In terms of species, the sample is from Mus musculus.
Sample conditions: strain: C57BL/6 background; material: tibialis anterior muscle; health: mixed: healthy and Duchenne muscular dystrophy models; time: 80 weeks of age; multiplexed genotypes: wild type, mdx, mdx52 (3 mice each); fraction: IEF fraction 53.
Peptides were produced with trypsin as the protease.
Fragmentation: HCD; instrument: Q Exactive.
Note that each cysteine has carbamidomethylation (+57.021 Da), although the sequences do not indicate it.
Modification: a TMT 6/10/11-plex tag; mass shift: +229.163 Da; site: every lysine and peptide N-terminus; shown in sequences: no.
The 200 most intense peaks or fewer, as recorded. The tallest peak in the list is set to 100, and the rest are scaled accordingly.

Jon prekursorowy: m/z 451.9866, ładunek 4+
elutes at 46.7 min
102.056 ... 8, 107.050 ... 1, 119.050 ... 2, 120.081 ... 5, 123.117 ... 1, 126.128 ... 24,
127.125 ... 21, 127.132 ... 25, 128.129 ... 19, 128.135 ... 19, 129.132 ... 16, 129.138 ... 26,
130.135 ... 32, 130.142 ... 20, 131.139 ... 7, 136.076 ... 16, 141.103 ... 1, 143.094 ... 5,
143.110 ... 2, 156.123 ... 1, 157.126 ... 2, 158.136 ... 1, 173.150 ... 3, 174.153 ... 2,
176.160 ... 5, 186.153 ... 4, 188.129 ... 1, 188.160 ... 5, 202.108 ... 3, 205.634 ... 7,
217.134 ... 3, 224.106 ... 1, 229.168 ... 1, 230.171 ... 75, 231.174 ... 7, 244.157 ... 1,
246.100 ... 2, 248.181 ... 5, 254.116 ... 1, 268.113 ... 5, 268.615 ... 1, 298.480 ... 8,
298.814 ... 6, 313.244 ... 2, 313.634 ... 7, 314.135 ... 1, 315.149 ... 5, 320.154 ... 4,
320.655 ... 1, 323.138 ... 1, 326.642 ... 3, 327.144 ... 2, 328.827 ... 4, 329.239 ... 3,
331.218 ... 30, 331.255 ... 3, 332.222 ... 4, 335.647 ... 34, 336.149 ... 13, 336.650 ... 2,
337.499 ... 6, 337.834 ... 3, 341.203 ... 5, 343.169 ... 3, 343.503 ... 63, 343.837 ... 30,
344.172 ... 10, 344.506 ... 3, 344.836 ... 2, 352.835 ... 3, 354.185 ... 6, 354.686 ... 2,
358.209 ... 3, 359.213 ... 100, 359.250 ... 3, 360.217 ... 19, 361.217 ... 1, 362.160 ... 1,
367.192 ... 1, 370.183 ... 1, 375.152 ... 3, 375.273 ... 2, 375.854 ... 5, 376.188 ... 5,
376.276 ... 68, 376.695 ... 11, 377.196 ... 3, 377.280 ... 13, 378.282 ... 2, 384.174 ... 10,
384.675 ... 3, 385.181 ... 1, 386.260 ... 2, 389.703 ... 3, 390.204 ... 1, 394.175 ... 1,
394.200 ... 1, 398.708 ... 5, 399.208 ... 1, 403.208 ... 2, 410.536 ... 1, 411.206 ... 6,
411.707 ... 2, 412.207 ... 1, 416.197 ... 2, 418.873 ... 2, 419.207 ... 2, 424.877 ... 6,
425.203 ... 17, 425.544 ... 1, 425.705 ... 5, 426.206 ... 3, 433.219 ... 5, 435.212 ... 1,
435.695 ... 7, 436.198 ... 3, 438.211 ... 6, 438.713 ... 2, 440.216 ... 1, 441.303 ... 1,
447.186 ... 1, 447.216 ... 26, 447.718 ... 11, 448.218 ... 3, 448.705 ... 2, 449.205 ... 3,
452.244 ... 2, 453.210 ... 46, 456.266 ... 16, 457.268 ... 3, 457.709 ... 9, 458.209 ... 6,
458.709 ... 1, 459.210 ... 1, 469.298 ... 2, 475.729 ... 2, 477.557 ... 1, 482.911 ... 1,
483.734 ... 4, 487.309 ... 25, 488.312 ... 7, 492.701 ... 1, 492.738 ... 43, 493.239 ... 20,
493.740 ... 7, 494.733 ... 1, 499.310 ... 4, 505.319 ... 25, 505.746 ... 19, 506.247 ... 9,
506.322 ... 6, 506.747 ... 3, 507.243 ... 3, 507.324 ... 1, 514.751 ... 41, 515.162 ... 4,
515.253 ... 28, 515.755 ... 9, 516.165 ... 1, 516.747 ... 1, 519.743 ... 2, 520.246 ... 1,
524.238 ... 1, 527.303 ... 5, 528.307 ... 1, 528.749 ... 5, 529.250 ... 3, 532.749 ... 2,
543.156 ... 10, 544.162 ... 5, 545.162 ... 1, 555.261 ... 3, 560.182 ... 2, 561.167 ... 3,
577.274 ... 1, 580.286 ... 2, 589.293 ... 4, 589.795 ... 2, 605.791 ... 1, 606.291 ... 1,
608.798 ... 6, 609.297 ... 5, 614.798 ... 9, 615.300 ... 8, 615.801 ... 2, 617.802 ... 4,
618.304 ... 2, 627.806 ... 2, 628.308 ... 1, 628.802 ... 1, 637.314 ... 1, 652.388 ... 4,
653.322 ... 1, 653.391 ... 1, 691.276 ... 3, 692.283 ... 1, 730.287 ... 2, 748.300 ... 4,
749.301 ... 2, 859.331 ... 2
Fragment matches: none made
Proposed peptide: not identified